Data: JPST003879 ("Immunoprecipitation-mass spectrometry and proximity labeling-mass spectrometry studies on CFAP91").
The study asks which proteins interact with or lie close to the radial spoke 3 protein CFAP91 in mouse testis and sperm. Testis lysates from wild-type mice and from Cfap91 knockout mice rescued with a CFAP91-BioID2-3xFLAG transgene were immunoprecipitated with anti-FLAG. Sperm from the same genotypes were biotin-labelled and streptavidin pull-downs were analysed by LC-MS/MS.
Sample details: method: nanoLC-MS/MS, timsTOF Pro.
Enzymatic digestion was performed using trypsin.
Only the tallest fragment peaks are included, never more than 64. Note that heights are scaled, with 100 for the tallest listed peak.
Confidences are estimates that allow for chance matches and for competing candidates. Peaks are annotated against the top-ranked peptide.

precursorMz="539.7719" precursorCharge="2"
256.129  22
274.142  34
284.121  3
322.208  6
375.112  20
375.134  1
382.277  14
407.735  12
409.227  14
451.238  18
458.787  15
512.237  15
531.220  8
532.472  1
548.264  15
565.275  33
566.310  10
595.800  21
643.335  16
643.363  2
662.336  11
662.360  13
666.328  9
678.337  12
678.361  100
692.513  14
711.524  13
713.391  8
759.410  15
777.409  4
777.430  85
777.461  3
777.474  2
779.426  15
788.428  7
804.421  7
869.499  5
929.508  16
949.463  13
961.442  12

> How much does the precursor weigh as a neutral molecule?
Result 1077.529 Da; calc: (m/z − 1.00728) × 2.

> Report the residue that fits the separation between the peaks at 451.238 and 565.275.
A gap of 114.037 fits asparagine (N), residue mass 114.043.

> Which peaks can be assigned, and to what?
- y3, 451.24
- y4, 565.28
- y5, 678.36
- y6, 777.43
- y6-H2O, 759.41

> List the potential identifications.
DWVLNEFR (prob. 98%)

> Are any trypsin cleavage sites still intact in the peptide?
The peptide contains none.